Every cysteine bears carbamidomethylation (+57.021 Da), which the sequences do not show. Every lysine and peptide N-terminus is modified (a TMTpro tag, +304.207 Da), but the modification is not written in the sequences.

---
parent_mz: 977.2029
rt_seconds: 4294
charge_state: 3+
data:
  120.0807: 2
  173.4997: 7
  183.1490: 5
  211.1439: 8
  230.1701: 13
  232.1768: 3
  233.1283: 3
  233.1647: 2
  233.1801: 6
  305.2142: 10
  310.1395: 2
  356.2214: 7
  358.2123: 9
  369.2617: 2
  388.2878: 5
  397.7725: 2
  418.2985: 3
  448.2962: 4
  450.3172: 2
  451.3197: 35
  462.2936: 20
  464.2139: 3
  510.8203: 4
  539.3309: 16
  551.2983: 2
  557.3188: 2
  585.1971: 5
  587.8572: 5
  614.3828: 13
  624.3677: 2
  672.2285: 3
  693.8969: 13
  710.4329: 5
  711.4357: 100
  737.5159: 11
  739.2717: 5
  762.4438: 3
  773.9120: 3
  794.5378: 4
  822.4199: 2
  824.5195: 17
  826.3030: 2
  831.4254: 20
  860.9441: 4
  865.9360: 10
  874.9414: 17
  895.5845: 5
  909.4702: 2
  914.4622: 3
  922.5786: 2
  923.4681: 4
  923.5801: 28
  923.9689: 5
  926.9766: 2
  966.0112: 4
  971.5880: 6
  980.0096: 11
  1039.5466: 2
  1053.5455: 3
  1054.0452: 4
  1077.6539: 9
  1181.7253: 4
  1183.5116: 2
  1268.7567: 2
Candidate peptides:
  KGEPGPPDCDSPLFLPYK (confidence 0.99)
Modifications: only the fixed ones
Theoretical neutral mass: 2928.5877 Da
Mass error: -0.3 ppm
Share of listed intensity explained: 84%
Cleavages seen: 16 of 17
Precursor neutral mass: 2928.587 Da
Peak assignments:
120.0807: imm(F)
183.1490: PL-CO internal
211.1439: PL internal
305.2142: whole tag
310.1395: PPD internal
356.2214: y3++
358.2123: PLF internal
369.2617: b1++
397.7725: b2++
451.3197: y1
462.2936: b3++
464.2139: PGPPD internal
510.8203: b4++
539.3309: b5++
585.1971: PPDCD internal
587.8572: b6++
614.3828: y2
672.2285: PPDCDS internal
693.8969: b8++
711.4357: y3
737.5159: b1
773.9120: b9++
794.5378: b2
822.4199: b10-H2O++
824.5195: y4
831.4254: b10++
865.9360: b11-H2O++
874.9414: b11++
895.5845: a3
914.4622: b12-H2O++
923.4681: b12++
923.5801: b3
923.9689: b12++ iso1
926.9766: y13++
971.5880: y5
980.0096: b13++
1053.5455: b14++
1054.0452: b14++ iso1
1077.6539: b5
1181.7253: y7
1268.7567: y8

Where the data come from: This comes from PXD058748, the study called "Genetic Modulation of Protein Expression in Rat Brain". Sample source (organism): Rattus norvegicus. Conditions of this sample: material: whole brain. Digested with trypsin. Fragmentation: HCD; instrument: Orbitrap Fusion.